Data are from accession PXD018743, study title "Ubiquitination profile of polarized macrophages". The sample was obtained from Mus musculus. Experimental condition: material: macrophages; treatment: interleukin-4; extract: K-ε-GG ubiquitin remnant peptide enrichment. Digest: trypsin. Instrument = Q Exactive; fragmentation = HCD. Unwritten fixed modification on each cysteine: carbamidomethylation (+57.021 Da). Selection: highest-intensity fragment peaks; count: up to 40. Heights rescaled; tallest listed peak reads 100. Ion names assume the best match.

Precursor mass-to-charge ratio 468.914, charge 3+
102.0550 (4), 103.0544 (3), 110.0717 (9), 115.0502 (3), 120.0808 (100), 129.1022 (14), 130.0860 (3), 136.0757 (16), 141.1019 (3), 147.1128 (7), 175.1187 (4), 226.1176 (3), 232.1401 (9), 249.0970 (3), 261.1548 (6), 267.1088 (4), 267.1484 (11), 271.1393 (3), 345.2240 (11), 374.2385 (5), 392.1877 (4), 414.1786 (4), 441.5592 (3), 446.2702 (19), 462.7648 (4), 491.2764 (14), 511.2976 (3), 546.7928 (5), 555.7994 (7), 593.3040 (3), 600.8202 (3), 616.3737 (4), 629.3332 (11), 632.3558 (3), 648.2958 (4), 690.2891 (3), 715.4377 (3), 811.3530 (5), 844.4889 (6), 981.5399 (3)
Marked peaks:
* 102.0550 = immonium E
* 110.0717 = immonium H
* 120.0808 = immonium F
* 129.1022 = y1-H2O
* 130.0860 = y1-NH3
* 147.1128 = y1
* 249.0970 = int EH-H2O
* 261.1548 = y2
* 267.1088 = int EH
* 267.1484 = a2
* 374.2385 = y3
* 414.1786 = int FEH
* 491.2764 = y7++
* 546.7928 = y8-H2O++
* 555.7994 = y8++
* 616.3737 = y4
* 629.3332 = y9++
* 690.2891 = b5
* 715.4377 = y5
* 844.4889 = y6
* 981.5399 = y7
Proposed sequence: FFEHEVK[GG]LNK
Match probability: 0.99
Other possibilities: -
Bond coverage: 9 of 9 | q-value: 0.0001 | Protein: V-type proton ATPase subunit d 1 (Atp6v0d1, P51863) | Species: Mus musculus | Precursor neutral mass: 1403.720 Da | Order not fixed by the main ion series: none